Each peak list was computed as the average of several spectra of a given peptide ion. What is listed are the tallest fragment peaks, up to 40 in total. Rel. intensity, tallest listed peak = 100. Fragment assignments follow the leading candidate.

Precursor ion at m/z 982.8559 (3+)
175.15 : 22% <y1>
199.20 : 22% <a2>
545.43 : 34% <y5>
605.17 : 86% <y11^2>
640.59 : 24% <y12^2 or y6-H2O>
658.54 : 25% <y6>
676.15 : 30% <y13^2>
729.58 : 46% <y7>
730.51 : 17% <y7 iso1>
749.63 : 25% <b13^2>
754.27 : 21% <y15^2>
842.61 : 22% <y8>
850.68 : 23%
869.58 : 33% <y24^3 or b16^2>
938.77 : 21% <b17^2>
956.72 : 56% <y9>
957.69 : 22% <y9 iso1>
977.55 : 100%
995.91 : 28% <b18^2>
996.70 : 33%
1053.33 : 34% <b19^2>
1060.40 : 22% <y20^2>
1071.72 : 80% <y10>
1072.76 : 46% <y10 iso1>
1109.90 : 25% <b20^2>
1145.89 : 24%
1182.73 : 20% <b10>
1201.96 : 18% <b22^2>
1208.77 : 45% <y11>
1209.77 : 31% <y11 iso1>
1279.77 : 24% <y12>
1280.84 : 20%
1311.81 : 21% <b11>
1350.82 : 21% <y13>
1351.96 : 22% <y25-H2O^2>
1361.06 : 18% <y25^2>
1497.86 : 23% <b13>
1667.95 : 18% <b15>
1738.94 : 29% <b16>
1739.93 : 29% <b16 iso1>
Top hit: LLDEELDRVVEEGVAAHDNLAIGTVIR [99%]
Monoisotopic mass: 2945.5458 Da
Bond coverage: 16 of 26

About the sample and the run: The sample was sourced from Zea mays. Fragmentation used: HCD. Fragment m/z values are accurate only to about 0.5.